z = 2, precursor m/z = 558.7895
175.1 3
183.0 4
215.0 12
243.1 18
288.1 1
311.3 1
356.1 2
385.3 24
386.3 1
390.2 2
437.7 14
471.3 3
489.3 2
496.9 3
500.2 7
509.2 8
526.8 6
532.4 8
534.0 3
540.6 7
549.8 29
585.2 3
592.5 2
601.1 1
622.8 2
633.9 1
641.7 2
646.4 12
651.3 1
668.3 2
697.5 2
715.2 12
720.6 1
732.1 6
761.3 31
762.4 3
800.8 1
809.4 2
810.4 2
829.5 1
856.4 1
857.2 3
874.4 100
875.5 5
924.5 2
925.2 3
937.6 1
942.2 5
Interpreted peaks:
y1: 175.1
y3: 385.3
y7: 874.4
y7(2+): 437.7
b2: 243.1
b6: 732.1
b6-NH3: 715.2
a2: 215.0
prec-H2O(2+): 549.8
y3 isotope: 386.3
y7 isotope: 875.5
First choice: EIM[+15.9949]NDIPIR
Match confidence: high
Elemental formula: C47H81N13O16S; Theoretical neutral mass: 1115.5645 Da; Error: -0.0 ppm; Share of listed intensity explained: 61%; From protein: mRNA (2'-O-methyladenosine-N(6)-)-methyltransferase (PCIF1, Q9H4Z3); Residues: 266-274; Neutral mass: 1115.564 Da

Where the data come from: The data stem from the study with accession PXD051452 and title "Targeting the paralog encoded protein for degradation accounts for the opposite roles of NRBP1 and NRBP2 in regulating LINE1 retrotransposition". In terms of species, the sample is from Homo sapiens. Conditions of this sample: strain: MCF-7; material: cells; extract: immunoprecipitate, in-gel trypsin digest. The proteins underwent trypsin digestion. Fragments were measured at unit resolution, so match them within 0.5 m/z.